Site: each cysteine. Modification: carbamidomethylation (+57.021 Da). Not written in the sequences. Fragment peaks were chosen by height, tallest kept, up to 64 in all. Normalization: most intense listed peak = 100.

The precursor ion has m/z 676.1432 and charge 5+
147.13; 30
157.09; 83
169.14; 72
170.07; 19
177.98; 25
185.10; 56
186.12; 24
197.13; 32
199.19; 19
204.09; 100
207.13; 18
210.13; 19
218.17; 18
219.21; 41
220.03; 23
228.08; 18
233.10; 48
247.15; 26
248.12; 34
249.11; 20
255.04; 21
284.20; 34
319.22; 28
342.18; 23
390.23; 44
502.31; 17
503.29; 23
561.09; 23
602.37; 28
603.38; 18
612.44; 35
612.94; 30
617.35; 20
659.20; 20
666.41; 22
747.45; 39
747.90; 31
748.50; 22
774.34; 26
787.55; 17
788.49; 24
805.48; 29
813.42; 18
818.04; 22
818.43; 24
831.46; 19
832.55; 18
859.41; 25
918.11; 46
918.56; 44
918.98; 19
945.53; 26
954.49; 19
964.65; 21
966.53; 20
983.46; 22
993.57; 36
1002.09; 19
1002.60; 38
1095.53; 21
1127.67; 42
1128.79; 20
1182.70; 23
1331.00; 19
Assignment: SPVFLYEDHTGKPAPEDYPLFRTVNIADGK, probability 90%
Modifications: none | Molecular formula: C155H230N38O47 | Calculated monoisotopic mass: 3375.6776 Da | Error: +0.6 ppm | Explained intensity: 32% | Bonds covered: 12 of 29 | Neutral mass: 3375.680 Da
Ion assignments: y1 147.13, y2 204.09, y3 319.22, y4 390.23, y5 503.29, y6 617.35, y10^2 561.09, y13^2 747.45, y16^2 918.11, y16^3 612.44, y18^2 1002.09, b2 185.10, b3 284.20, b7-H2O 818.43, a2 157.09

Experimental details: The proteins were cleaved with trypsin. Fragmentation method: HCD. Fragment m/z values are accurate only to about 0.5.